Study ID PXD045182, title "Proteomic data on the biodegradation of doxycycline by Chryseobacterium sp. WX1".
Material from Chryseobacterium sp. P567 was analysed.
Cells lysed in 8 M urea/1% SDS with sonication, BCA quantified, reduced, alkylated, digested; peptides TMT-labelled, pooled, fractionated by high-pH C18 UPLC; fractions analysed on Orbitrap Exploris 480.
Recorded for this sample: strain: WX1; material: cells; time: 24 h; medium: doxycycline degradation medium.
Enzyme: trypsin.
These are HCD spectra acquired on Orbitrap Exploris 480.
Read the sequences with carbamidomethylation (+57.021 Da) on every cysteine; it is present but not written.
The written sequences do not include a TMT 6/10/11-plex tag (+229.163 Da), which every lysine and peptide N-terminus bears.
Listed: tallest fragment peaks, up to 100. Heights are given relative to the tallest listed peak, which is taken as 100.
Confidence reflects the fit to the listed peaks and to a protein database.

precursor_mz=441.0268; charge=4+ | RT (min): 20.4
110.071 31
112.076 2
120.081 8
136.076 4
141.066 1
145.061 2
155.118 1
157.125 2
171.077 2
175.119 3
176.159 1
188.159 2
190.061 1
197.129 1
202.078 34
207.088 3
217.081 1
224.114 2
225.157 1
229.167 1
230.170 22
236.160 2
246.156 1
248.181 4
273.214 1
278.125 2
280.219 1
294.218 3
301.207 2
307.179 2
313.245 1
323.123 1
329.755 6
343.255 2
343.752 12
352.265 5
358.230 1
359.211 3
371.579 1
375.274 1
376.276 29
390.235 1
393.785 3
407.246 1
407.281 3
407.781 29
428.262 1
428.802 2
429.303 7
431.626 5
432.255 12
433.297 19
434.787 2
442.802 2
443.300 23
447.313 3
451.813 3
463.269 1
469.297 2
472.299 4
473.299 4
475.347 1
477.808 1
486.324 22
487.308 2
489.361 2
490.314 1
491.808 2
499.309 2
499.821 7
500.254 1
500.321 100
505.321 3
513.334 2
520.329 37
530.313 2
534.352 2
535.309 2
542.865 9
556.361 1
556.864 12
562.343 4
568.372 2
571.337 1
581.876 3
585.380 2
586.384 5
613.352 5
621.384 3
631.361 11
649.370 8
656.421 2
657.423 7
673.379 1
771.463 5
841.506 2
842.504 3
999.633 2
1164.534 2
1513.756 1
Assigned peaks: 145.061 = internal SG, 217.081 = internal ES, 230.170 = cleaved tag, 294.218 = b1²⁺, 343.752 = b2²⁺, 376.276 = y1, 407.781 = b3²⁺, 433.297 = y2, 434.787 = b4-NH3²⁺, 443.300 = b4²⁺, 491.808 = b5-NH3²⁺, 500.321 = b5²⁺, 520.329 = y3, 556.864 = b6²⁺, 621.384 = b7²⁺, 631.361 = y4-H2O, 649.370 = y4, 999.633 = b5
Interpretation: KVQANIESGK
Estimated probability: 0.99
Alternative assignments: none found
Molecular formula: C69[13C]12H140N17[15N]3O22
Precursor mass error: +0.9 ppm
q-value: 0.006
Precursor neutral mass: 1760.078 Da
Order not fixed by the main ion series: none